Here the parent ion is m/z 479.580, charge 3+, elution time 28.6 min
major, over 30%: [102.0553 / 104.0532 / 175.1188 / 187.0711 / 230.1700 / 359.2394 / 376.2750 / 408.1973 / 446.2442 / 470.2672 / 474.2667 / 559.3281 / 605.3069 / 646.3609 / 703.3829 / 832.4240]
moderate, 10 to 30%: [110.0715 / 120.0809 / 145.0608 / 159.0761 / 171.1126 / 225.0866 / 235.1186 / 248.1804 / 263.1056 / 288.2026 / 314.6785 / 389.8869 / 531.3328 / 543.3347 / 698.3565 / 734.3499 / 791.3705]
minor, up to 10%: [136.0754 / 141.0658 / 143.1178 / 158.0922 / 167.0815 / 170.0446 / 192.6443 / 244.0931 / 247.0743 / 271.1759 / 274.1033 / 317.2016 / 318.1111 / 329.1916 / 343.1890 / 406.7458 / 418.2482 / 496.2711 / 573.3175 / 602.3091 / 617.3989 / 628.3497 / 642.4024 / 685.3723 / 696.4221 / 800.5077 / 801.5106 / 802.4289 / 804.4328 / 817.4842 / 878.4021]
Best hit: [TMT6plex]-SELSGEMDAIR (confidence 0.99)
Molecular formula: C56[13C]4H102N15[15N]O22S; Share of listed intensity explained: 67%; Bond coverage: 10 of 10; Neutral mass: 1435.718 Da; Stretches of unproven order: none
Peak labels: y1 175.1188, y2 288.2026, y3 359.2394, y4 474.2667, y5 605.3069, y6 734.3499, y7 791.3705, y8 878.4021, b1 317.2016, b2 446.2442, b3 559.3281, b4 646.3609, b5 703.3829, b6 832.4240, y1-NH3 158.0922, y2-NH3 271.1759, b4-H2O 628.3497, b5-H2O 685.3723, a2 418.2482, a3 531.3328, a6 804.4328, internal-SG 145.0608, internal-GE-CO 159.0761, internal-GE 187.0711, internal-MD 247.0743, internal-SGE 274.1033, internal-GEM 318.1111, immonium E 102.0553, immonium M 104.0532, cleaved tag 230.1700

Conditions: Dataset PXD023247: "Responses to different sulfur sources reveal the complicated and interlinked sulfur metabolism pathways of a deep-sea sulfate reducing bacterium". Sample organism: Oceanidesulfovibrio marinus. Experimental condition: run type: fraction series; strain: CS1; material: cells. Digestion enzyme: trypsin. Instrument: Q Exactive Plus (fragmentation by HCD).